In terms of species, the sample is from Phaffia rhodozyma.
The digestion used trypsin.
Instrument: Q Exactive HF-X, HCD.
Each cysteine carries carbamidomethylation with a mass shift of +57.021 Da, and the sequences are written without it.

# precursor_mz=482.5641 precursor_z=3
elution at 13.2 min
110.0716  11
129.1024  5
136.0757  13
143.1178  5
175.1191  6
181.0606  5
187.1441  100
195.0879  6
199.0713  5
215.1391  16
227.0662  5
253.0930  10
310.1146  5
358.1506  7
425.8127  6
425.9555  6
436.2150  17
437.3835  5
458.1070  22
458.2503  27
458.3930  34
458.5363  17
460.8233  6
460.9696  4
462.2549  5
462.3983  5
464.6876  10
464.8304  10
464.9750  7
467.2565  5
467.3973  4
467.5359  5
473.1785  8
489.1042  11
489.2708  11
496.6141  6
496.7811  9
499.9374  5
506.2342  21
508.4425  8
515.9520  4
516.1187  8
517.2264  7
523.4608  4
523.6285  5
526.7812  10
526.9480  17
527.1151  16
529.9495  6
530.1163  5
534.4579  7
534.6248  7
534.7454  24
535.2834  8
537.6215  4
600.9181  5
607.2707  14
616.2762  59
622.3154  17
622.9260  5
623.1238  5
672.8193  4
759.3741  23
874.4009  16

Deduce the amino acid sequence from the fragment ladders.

The neutral mass is 1444.670 Da for the 3+ precursor at m/z 482.5641.

Beginning at water plus a proton (19.018), read the y ions from the C-terminus:
y1 175.1191: +156.1013 = R
y(n) 436.2150: +261.0959 = a gap that could be C(+57.02) + T, or F + N, or M(+15.99) + N
y(n) 535.2834: +99.0684 = V
y(n) 622.3154: +87.0320 = S
y(n) 759.3741: +137.0587 = H
y(n) 874.4009: +115.0268 = D
From the last y ion to the whole peptide (MH+): 571.28 = unidentified residues

From these steps alone: [571.28 Da]DHSV[261.0959 Da]R.

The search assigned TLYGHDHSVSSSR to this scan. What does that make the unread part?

TLYGH weighs 571.275, for the gap of 571.28.
SSS weighs 261.096, for the gap of 261.0959.
Its calculated mass is 1444.670 Da, and the precursor gives 1444.670.

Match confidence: near certain, 99%
Ions assigned:
ion	m/z
immonium H	110.0716
immonium Y	136.0757
y1+	175.1191
a2+	187.1441
int(GH)	195.0879
b2+	215.1391
int(HD)	253.0930
int(GHD)	310.1146
int(YGH)	358.1506
y4+	436.2150
int(YGHD)	473.1785
y9++	506.2342
y10++	534.7454
y5+	535.2834
y11-H2O++	607.2707
y11++	616.2762
y6+	622.3154
y12++	672.8193
y7+	759.3741
y8+	874.4009